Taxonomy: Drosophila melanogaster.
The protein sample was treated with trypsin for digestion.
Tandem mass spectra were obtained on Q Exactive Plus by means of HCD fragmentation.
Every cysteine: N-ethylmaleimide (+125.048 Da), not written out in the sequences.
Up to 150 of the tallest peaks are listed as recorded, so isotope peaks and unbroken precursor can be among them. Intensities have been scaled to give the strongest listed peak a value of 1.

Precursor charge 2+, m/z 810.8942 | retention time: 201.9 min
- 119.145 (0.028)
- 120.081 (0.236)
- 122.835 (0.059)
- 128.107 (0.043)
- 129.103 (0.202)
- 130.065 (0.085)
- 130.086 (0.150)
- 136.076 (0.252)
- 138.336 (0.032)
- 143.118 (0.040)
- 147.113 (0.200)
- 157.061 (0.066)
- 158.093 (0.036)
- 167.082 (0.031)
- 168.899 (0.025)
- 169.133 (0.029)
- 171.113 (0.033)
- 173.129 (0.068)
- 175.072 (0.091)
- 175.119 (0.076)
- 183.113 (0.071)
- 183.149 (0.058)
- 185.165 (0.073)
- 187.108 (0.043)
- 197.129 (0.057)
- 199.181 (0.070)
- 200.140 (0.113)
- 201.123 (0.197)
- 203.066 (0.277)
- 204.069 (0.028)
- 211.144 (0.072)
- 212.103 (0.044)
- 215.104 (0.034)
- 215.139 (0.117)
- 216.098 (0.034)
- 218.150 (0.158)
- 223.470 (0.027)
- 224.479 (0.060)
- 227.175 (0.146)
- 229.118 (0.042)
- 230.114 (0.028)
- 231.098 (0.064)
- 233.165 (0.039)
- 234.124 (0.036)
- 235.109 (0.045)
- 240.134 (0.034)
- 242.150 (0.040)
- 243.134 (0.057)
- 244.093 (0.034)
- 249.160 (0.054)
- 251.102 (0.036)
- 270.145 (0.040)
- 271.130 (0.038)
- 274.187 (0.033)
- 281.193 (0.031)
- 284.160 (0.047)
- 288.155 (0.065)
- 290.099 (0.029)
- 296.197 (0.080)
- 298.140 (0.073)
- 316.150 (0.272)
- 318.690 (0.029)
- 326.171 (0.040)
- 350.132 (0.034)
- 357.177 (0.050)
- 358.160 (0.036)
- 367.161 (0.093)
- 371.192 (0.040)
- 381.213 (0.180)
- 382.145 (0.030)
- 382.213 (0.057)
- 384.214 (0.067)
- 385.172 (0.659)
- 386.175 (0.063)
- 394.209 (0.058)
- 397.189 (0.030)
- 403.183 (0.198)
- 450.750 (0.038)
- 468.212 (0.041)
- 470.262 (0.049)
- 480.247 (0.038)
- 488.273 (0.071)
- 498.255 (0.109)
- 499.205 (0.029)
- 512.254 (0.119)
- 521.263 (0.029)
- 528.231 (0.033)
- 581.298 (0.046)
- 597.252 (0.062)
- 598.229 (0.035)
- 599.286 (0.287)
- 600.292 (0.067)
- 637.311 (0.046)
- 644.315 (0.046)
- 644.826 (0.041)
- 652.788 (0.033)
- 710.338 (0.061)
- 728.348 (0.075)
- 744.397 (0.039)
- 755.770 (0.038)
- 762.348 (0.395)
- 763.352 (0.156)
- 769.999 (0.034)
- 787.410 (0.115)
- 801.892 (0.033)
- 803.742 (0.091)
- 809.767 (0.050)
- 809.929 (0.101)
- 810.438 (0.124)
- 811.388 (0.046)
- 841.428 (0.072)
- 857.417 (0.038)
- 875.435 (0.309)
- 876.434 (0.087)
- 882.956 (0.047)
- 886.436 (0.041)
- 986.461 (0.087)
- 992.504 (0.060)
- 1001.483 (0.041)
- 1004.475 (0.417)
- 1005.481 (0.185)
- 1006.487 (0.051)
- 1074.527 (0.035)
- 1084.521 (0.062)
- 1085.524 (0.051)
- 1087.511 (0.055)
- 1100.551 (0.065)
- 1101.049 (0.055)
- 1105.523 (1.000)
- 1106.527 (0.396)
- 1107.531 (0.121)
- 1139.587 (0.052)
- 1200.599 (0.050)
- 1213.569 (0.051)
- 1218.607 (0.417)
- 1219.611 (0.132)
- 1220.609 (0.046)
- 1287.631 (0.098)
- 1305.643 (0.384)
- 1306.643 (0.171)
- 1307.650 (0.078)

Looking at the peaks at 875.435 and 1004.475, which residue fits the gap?
Here the gap is 129.040, a match for glutamate (E) with its residue mass of 129.043.

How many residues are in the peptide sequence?
It has 14 residues.

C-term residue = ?
Residue: lysine (K).

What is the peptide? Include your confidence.
SDLSLTELYSMYAK (99%)

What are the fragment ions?
147.113 -> y_1 +K, 218.150 -> y_2 +A, 381.213 -> y_3 +Y, 512.254 -> y_4 +M, 599.286 -> y_5 +S, 762.348 -> y_6 +Y, 875.435 -> y_7 +L, 1004.475 -> y_8 +E, 1105.523 -> y_9 +T, 1218.607 -> y_10 +L, 1305.643 -> y_11 +S, 203.066 -> b_2 +SD, 316.150 -> b_3 +L, 403.183 -> b_4 +S, 129.103 -> y_1-H2O, 130.086 -> y_1-NH3, 200.140 -> y_2-H2O, 201.123 -> y_2-NH3, 857.417 -> y_7-H2O, 986.461 -> y_8-H2O, 1087.511 -> y_9-H2O, 1200.599 -> y_10-H2O, 1287.631 -> y_11-H2O, 644.315 -> y_11-H2O++, 298.140 -> b_3-H2O, 385.172 -> b_4-H2O, 498.255 -> b_5-H2O, 728.348 -> b_7-H2O, 841.428 -> b_8-H2O, 175.072 -> a_2, 288.155 -> a_3, 801.892 -> precursor-H2O++, 197.129 -> LT-H2O internal, 215.139 -> LT internal, 229.118 -> DL internal, 231.098 -> TE internal, 235.109 -> YA internal, 243.134 -> EL internal, 251.102 -> YS internal, 382.145 -> YSM internal, 136.076 -> imm. Y, 204.069 -> b_2 iso1, 382.213 -> y_3 iso1, 386.175 -> b_4-H2O iso1, 600.292 -> y_5 iso1, 763.352 -> y_6 iso1, 876.434 -> y_7 iso1, 1005.481 -> y_8 iso1, 1006.487 -> y_8 iso2, 1106.527 -> y_9 iso1, 1107.531 -> y_9 iso2, 1219.611 -> y_10 iso1, 1220.609 -> y_10 iso2, 1306.643 -> y_11 iso1, 1307.650 -> y_11 iso2

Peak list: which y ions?
y1, y2, y3, y4, y5, y6, y7, y8, y9, y10 and y11.

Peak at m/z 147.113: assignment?
mz=147.113; ion=y_1; description=the last residue (K), charge 1+

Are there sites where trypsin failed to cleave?
There are none.

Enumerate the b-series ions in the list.
b2, b3 and b4.